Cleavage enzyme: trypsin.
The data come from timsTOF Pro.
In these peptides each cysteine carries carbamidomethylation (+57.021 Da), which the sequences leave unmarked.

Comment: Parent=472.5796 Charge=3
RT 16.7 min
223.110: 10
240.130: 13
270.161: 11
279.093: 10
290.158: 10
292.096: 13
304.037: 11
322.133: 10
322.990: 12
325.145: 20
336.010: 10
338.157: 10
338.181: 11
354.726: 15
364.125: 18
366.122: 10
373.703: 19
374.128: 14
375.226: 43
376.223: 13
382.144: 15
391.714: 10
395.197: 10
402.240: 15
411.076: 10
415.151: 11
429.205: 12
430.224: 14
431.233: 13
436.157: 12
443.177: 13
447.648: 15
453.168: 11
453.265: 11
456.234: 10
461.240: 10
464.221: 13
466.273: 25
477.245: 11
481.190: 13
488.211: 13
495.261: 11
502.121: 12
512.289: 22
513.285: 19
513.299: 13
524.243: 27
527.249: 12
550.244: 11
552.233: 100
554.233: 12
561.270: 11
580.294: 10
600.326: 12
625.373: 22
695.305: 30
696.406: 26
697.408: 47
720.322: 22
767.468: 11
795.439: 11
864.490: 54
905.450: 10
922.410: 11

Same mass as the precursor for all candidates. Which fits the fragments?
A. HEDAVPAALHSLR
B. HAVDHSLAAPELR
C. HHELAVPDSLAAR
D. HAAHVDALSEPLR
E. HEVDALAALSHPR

HEDAVPAALHSLR, listed as A.

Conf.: confident
Ions assigned: {"240.130": "internal PAA", "325.145": "b6 2+", "338.181": "internal LHS", "364.125": "b3-H2O", "375.226": "y7-H2O 2+", "453.168": "b4", "495.261": "y4-NH3", "512.289": "y4", "524.243": "a5", "552.233": "b5", "625.373": "y5", "696.406": "y6", "720.322": "b7", "864.490": "y8"}